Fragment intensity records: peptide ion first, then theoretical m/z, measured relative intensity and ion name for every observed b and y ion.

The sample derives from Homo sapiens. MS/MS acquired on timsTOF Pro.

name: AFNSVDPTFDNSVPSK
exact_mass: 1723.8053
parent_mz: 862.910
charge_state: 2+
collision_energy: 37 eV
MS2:
• pk 331.198 81.0 y3+
• pk 333.156 85.9 b3+
• pk 420.188 65.5 b4+
• pk 430.266 85.2 y4+
• pk 517.298 56.3 y5+
• pk 519.256 81.0 b5+
• pk 631.341 37.3 y6+
• pk 634.283 45.8 b6+
• pk 746.368 49.3 y7+
• pk 832.384 44.4 b8+
• pk 893.436 57.8 y8+
• pk 994.484 39.4 y9+
• pk 1091.537 100.0 y10+
• pk 1206.564 95.8 y11+
• pk 1208.522 35.9 b11+
• pk 1305.632 66.9 y12+
• pk 1394.622 28.9 b13+
• pk 1578.707 21.1 b15+

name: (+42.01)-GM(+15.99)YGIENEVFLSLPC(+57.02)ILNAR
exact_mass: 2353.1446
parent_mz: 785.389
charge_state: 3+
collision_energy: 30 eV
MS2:
• pk 360.199 43.2 y3+
• pk 422.229 56.8 y7++
• pk 473.283 56.8 y4+
• pk 478.771 100.0 y8++
• pk 578.829 84.9 y10++
• pk 652.363 52.5 y11++
• pk 701.897 42.5 y12++
• pk 746.398 69.0 y6+
• pk 843.451 69.8 y7+
• pk 956.535 41.7 y8+
• pk 1043.567 41.0 y9+
• pk 1156.651 56.8 y10+

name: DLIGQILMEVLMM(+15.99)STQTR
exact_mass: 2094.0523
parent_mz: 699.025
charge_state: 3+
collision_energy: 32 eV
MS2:
• pk 399.224 37.8 b4+
• pk 404.225 62.9 y3+
• pk 435.694 99.3 y7++
• pk 492.236 60.8 y8++
• pk 505.273 19.6 y4+
• pk 527.282 70.6 b5+
• pk 592.305 100.0 y5+
• pk 640.366 85.3 b6+
• pk 739.340 53.9 y6+
• pk 753.451 52.4 b7+
• pk 870.381 50.3 y7+
• pk 884.491 44.8 b8+
• pk 983.465 64.4 y8+
• pk 1211.576 16.1 y10+

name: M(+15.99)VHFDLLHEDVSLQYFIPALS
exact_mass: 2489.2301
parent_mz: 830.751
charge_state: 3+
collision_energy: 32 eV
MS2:
• pk 387.224 100.0 y4+
• pk 531.238 40.2 b4+
• pk 647.376 40.2 y6+
• pk 840.906 37.6 b14++
• pk 922.438 64.9 b15++
• pk 995.972 39.7 b16++
• pk 1052.514 24.7 b17++
• pk 1054.041 48.5 y18++
• pk 1352.630 38.7 b11+

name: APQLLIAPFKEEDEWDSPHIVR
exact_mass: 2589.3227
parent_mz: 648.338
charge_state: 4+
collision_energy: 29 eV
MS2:
• pk 262.669 43.0 y4++
• pk 274.187 50.0 y2+
• pk 297.156 70.8 b3+
• pk 311.195 52.2 y5++
• pk 354.711 53.0 y6++
• pk 387.271 41.8 y3+
• pk 410.240 39.3 b4+
• pk 505.264 31.1 y8++
• pk 523.324 9.6 b5+
• pk 524.330 53.3 y4+
• pk 540.334 15.9 b10++
• pk 569.786 22.2 y9++
• pk 621.383 100.0 y5+
• pk 627.299 36.3 y10++
• pk 636.408 54.4 b6+
• pk 691.820 63.7 y11++
• pk 707.445 37.8 b7+
• pk 708.415 44.8 y6+
• pk 756.342 70.8 y12++
• pk 820.389 37.4 y13++
• pk 823.442 34.1 y7+
• pk 893.923 52.6 y14++
• pk 941.965 23.0 b16++
• pk 942.450 47.8 y15++
• pk 951.566 23.3 b9+
• pk 977.968 63.3 y16++
• pk 985.481 30.7 b17++
• pk 1009.521 3.3 y8+
• pk 1034.510 17.8 y17++
• pk 1091.052 22.2 y18++
• pk 1138.564 28.5 y9+
• pk 1147.594 28.5 y19++
• pk 1253.591 13.7 y10+

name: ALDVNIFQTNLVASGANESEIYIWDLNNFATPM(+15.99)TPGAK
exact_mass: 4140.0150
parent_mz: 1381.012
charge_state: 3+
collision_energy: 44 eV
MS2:
• pk 218.150 80.4 y2+
• pk 372.224 56.2 y4+
• pk 620.307 42.0 y6+
• pk 717.360 100.0 y7+
• pk 818.408 26.8 y8+
• pk 896.440 85.7 y16++
• pk 1002.525 46.4 b9+
• pk 1036.513 72.3 y10+
• pk 1264.599 47.3 y12+